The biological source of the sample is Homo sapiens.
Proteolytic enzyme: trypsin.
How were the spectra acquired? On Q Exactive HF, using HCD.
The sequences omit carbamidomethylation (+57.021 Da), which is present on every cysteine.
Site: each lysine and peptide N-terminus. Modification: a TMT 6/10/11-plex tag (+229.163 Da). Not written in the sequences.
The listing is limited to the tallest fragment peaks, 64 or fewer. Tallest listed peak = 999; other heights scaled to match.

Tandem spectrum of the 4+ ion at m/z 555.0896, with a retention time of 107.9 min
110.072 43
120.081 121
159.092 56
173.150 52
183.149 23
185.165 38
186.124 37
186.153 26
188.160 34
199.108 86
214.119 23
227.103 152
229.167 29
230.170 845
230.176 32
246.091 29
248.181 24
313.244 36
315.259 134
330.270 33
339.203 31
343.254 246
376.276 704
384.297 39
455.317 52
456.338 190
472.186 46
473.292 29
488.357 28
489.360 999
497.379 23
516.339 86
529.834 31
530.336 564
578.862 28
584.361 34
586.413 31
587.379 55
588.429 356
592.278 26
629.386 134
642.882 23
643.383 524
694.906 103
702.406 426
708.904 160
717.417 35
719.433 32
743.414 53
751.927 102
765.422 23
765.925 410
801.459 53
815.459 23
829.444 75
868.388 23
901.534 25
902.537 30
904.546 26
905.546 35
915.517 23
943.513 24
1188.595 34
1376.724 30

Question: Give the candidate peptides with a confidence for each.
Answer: ILMDKPEMNVVLK
Confidence: near certain
Could also be: none

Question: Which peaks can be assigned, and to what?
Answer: 376.276: y1, 489.360: y2, 588.429: y3, 343.254: b1, 456.338: b2, 587.379: b3, 702.406: b4, 530.336: b5++, 578.862: b6++, 643.383: b7++, 708.904: b8++, 765.925: b9++, 815.459: b10++, 315.259: a1, 186.124: internal NV-CO, 199.108: internal PE-CO, 214.119: internal NV, 227.103: internal PE, 246.091: internal MN, 455.317: internal KP, 472.186: internal PEMN, 473.292: internal DK, 584.361: internal KPE, 717.417: internal LMDK, 230.170: intact tag

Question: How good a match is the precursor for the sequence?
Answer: The theoretical m/z is 555.0884, which gives an error of +2.2 ppm.

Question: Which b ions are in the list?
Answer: b1, b2, b3, b4, b5, b6, b7, b8, b9 and b10.

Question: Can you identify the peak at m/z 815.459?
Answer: The ion b10++ gives the peak at m/z 815.459; it corresponds to the first 10 residues (ILMDKPEMNV), charge 2+.

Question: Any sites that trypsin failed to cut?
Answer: None were missed.